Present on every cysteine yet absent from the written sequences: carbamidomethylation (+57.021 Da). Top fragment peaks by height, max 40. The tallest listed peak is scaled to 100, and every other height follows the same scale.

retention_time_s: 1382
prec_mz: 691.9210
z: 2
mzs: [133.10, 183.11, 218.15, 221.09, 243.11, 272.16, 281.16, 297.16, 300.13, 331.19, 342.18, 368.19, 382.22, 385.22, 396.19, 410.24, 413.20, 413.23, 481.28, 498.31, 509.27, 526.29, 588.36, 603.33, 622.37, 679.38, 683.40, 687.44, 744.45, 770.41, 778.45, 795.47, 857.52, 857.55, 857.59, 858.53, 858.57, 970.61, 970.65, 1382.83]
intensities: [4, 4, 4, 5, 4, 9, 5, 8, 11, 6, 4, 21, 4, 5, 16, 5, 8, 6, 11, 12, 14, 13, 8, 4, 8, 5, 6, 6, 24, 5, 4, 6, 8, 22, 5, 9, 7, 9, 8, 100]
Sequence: LGGNAILGVSLAVAK
ID confidence: 99%
Molecular formula: C62H111N17O18 | Monoisotopic mass: 1381.8293 Da | Share of listed intensity explained: 61% | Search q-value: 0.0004 | Residues whose order the peaks leave open: L1-N4, S10-V13, A14-K15
Assignments: [(218.15, "y2"), (243.11, "int. GNA"), (300.13, "int. GGNA"), (342.18, "b4"), (396.19, "b5-NH3"), (509.27, "b6-NH3"), (526.29, "b6"), (588.36, "y6"), (679.38, "b8-NH3"), (683.40, "precursor-NH3 2+"), (687.44, "y7"), (744.45, "y8"), (778.45, "b9-NH3"), (795.47, "b9"), (857.55, "y9"), (970.61, "y10"), (1382.83, "precursor")]

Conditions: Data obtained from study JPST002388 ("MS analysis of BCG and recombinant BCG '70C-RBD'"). The study checks expression of a recombinant fusion protein (MPB70 C-terminal region with the SARS-CoV-2 spike receptor-binding domain) in Mycobacterium bovis BCG. Culture filtrate and cell lysate of parental BCG and recombinant BCG 70C-RBD were separated by SDS-PAGE, and bands near 40 and 60 kDa were analysed by LC-MS/MS. Sample details: organism: Mycobacterium bovis BCG; medium: Sauton medium; extract: SDS-PAGE gel band, in-gel trypsin digest. Protease for the digest: trypsin. Spectra were acquired on TripleTOF 5600.